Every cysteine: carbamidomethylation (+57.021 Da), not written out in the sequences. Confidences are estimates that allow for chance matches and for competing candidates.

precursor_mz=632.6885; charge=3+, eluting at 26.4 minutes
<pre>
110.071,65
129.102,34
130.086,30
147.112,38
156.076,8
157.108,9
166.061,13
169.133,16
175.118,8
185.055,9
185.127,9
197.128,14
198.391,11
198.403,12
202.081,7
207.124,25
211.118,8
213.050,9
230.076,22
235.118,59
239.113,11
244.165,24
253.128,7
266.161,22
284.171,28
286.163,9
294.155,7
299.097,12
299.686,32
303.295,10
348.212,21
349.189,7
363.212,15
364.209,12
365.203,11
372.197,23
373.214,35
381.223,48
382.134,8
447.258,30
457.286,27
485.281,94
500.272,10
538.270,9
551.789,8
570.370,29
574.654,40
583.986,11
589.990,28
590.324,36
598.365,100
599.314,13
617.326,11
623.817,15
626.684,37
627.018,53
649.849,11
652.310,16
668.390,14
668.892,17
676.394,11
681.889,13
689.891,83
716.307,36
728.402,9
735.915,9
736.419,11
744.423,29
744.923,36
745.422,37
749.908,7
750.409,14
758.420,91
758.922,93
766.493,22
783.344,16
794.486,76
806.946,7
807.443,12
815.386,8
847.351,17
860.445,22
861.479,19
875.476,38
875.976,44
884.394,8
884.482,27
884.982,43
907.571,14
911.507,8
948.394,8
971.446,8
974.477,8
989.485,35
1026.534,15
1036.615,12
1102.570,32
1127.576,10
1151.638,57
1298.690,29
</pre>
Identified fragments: immonium H = 110.07; y1-18 = 129.10; y1-17 = 130.09; y1 = 147.11; internal PV-28 = 169.13; internal PV = 197.13; internal HP-28 = 207.12; internal HP = 235.12; y2-18 = 266.16; y2 = 284.17; b5(2+) = 299.69; b6(2+) = 348.21; y3-18 = 363.21; internal ARH = 365.20; b3 = 372.20; y6(2+) = 373.21; y3 = 381.22; a4 = 457.29; b4 = 485.28; y4-18 = 500.27; y9(2+) = 551.79; a5 = 570.37; b5 = 598.37; precursor-18(3+) = 626.68; precursor-17(3+) = 627.02; y11(2+) = 649.85; b12(2+) = 689.89; y6 = 745.42; b13-17(2+) = 749.91; b13(2+) = 758.42; b13(2+) iso1 = 758.92; a7 = 766.49; b7 = 794.49; b14(2+) = 806.95; b14(2+) iso1 = 807.44; y7 = 860.45; y15-18(2+) = 861.48; b15(2+) = 875.48; b15(2+) iso1 = 875.98; b8 = 907.57; y8 = 989.49; b9 = 1036.62; y9 = 1102.57; b10 = 1151.64; y11 = 1298.69
Potential peptides:
* RTNIIPVIEDARHPHK	99%
Molecular formula: C83H138N28O23
Calculated mass: 1895.0490 Da
Intensity explained: 66%
Backbone bonds with an ion: 12 of 15
Source protein: rRNA 2'-O-methyltransferase fibrillarin (FBL, P22087)
Protein's organism: Homo sapiens
Observed mass: 1895.044 Da
Order taken from the database: R1-N3, A11-R12

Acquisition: The sample comes from Homo sapiens. Digestion was done with trypsin. Method used for fragmentation: HCD.